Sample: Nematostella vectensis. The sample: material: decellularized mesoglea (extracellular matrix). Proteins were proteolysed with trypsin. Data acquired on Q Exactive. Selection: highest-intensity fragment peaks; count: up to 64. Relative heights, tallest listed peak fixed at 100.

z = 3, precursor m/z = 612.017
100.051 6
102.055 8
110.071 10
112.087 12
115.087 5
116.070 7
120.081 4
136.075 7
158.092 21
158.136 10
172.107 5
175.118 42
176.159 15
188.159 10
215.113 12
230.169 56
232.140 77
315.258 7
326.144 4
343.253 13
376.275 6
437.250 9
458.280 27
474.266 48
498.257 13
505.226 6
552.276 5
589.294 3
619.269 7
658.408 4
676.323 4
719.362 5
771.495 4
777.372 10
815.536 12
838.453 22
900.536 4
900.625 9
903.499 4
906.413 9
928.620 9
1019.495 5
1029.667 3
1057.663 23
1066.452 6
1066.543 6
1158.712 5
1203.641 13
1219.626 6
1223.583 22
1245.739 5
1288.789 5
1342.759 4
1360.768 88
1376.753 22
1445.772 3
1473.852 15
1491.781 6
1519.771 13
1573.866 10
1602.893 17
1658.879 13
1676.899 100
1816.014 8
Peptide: [TMT6plex]-LDK[TMT6plex]IETSDLEGR - 99%
Mods: a TMT 6/10/11-plex tag on the N-terminus and a TMT 6/10/11-plex tag on K3
Chemical formula: C73[13C]8H138N18[15N]2O27
Calculated monoisotopic mass: 1833.0249 Da
Intensity explained: 60%
From protein: Uncharacterized protein (NEMVEDRAFT_v1g2028, A7SZ34)
Species: Nematostella vectensis
Precursor neutral mass: 1833.029 Da
Stretches of unproven order: none
Fragment assignments: 102.055 imm E; 112.087 imm R-NH3; 158.092 y1-NH3; 175.118 y1; 215.113 y2-NH3; 230.169 cleaved tag; 232.140 y2; 315.258 a1; 343.253 b1; 458.280 b2; 474.266 y4; 589.294 y5; 676.323 y6; 777.372 y7; 815.536 b3; 900.625 a4; 906.413 y8; 928.620 b4; 1019.495 y9; 1029.667 a5; 1057.663 b5; 1158.712 b6; 1245.739 b7; 1342.759 b8-H2O; 1360.768 b8; 1376.753 y10; 1473.852 b9; 1491.781 y11; 1602.893 b10